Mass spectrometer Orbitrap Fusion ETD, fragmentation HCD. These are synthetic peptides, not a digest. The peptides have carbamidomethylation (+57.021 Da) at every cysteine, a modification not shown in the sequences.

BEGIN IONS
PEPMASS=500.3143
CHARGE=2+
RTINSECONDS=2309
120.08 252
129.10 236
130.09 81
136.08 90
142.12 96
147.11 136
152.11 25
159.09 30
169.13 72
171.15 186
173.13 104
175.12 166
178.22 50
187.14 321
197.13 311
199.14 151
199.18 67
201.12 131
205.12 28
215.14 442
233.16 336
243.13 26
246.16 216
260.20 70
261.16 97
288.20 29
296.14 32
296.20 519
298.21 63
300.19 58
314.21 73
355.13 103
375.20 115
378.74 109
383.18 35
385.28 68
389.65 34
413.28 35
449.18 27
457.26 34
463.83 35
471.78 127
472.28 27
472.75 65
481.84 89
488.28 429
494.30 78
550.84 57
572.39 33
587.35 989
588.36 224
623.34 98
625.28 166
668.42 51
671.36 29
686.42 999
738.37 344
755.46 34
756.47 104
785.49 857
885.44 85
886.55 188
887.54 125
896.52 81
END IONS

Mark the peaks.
{"171.15": "int. VV-CO", "173.13": "int. TV-CO", "175.12": "y1", "187.14": "a2", "197.13": "b2-H2O", "199.14": "int. VV", "201.12": "int. TV", "215.14": "b2", "243.13": "int. LE", "246.16": "y2", "296.20": "b3-H2O", "298.21": "int. VVV", "300.19": "int. TVV", "314.21": "b3", "375.20": "y3", "385.28": "a4", "413.28": "b4", "488.28": "y4", "587.35": "y5", "588.36": "y5 iso1", "686.42": "y6", "785.49": "y7"}

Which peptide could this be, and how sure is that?
1) LTVVVLEAR | 0.99

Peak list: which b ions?
b2, b3 and b4.

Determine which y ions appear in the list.
y1, y2, y3, y4, y5, y6 and y7.